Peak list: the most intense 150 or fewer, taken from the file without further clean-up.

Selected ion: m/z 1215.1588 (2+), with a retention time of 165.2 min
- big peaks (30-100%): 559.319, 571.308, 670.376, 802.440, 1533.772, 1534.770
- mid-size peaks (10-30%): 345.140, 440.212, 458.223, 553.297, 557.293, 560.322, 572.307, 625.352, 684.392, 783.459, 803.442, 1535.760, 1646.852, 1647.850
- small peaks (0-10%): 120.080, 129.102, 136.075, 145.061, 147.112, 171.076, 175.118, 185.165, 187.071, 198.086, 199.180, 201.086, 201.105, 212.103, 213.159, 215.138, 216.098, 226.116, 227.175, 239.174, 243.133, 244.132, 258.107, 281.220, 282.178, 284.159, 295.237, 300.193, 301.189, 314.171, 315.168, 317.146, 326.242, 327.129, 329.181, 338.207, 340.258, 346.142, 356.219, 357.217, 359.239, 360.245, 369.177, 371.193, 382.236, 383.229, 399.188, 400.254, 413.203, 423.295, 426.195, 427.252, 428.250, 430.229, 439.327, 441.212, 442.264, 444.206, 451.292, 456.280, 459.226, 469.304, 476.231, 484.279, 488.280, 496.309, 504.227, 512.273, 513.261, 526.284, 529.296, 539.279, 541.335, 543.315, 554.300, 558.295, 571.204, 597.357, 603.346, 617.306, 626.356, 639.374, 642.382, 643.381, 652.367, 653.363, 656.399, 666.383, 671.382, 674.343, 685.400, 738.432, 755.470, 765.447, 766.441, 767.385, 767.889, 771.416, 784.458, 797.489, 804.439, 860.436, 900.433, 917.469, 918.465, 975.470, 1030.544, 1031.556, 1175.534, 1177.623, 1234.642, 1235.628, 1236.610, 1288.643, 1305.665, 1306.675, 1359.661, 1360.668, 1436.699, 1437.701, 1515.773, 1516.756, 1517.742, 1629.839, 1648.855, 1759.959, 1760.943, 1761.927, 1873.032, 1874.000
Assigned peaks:
y1 +R: 175.118
y3 +LA: 359.239
y4 +E: 488.280
y5 +A: 559.319
y6 +D: 674.343
y7 +K: 802.440
y8 +D: 917.469
y9 +I: 1030.544
y10 +F: 1177.623
y11 +G: 1234.642
y12 +A: 1305.665
y14 +PM: 1533.772
y14(2+): 767.385
y15 +I: 1646.852
y17 +LL: 1873.032
b2 +LV: 213.159
b3 +S: 300.193
b4 +G: 357.217
b5 +A: 428.250
b6 +E: 557.293
b7 +L: 670.376
b8 +L: 783.459
y8-NH3: 900.433
y12-NH3: 1288.643
y14-H2O: 1515.773
y14-NH3: 1516.756
y15-NH3: 1629.839
b3-H2O: 282.178
b6-H2O: 539.279
b7-H2O: 652.367
b8-H2O: 765.447
a2: 185.165
a5: 400.254
a6: 529.296
a7: 642.382
a8: 755.470
int. SG: 145.061
int. DA: 187.071
int. SGA-H2O: 198.086
int. LL-CO: 199.180
int. AE: 201.086
int. EL-CO: 215.138
int. SGA: 216.098
int. LL: 227.175
int. EL: 243.133
int. GAE: 258.107
int. AEL: 314.171
int. KDA: 315.168
int. ELL-H2O: 338.207
int. LLI: 340.258
int. SGAE: 345.140
int. ELL: 356.219
int. GAEL: 371.193
int. AELL: 427.252
int. KDAE: 444.206
int. ELLI: 469.304
int. PMAGF: 504.227
int. PMAGFI: 617.306
Imm-F: 120.080
int. SGAE iso1: 346.142
y3 iso1: 360.245
b6 iso1: 558.295
y5 iso1: 560.322
a7 iso1: 643.381
b7 iso1: 671.382
y14(2+) iso1: 767.889
b8 iso1: 784.458
y7 iso1: 803.442
y7 iso2: 804.439
y8 iso1: 918.465
y9 iso1: 1031.556
y12 iso1: 1306.675
y14 iso1: 1534.770
y14 iso2: 1535.760
y15 iso1: 1647.850
y15 iso2: 1648.855
Leading candidate: LVSGAELLIPMAGFIDKDAELAR
Estimated confidence: near certain, 99%
Mods: none
Molecular formula: C109H181N27O33S
Theoretical neutral mass: 2428.3036 Da
Explained intensity: 66%
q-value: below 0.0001
Source protein: Valine--tRNA ligase (valS, B4F2M9)
Location: 880-902
Protein's organism: Proteus mirabilis
Precursor neutral mass: 2428.303 Da
Residues whose order the peaks leave open: L1-V2, P10-M11, L21-A22

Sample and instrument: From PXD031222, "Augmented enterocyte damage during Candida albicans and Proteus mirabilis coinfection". Species listed for the study: Candida albicans and Proteus mirabilis HI4320. Recorded for this sample: strain: HI4320; medium: KBM cell culture medium; treatment: none (unconditioned medium); time: 5 h. The protein sample was treated with trypsin for digestion. Which instrument? Q Exactive HF.